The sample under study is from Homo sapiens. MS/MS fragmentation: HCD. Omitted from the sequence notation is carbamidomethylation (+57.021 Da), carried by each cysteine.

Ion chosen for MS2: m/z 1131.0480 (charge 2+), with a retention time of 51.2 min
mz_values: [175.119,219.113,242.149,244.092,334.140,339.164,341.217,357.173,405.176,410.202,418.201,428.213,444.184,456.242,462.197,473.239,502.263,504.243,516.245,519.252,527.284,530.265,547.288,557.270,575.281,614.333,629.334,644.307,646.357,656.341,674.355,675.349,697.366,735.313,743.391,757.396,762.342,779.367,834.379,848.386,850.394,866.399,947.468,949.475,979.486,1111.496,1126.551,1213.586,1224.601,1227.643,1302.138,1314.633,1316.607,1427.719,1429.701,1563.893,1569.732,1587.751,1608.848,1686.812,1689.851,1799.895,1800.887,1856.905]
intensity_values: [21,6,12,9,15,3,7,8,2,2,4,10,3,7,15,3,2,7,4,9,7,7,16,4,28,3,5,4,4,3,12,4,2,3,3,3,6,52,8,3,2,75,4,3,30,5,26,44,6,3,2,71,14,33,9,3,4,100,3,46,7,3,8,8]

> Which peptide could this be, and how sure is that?
1) FADAGLVCITSFISPYTQDR | 99%

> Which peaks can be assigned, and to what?
y13 = 1587.751, y7 = 866.399, y11 = 1314.633, y6 = 779.367, y14 = 1686.812, y10 = 1213.586, y12 = 1427.719, y8 = 979.486, b6 = 575.281, y9 = 1126.551, y1 = 175.119, a6 = 547.288, b5 = 462.197, b3 = 334.140, internal AGL = 242.149, b7 = 674.355, internal QD = 244.092, y4 = 519.252, y16 = 1856.905, b8 = 834.379, internal AGLV = 341.217, b2 = 219.113, y6-NH3 = 762.342, b9 = 947.468, a7 = 646.357, y3 = 418.201, y13-H2O = 1569.732, b6-H2O = 557.270, y15 = 1799.895, y7-H2O = 848.386, b7-H2O = 656.341, b5-H2O = 444.184, b4 = 405.176

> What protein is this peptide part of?
Bifunctional 3'-phosphoadenosine 5'-phosphosulfate synthase 1 (PAPSS1, O43252), residues 120 to 139.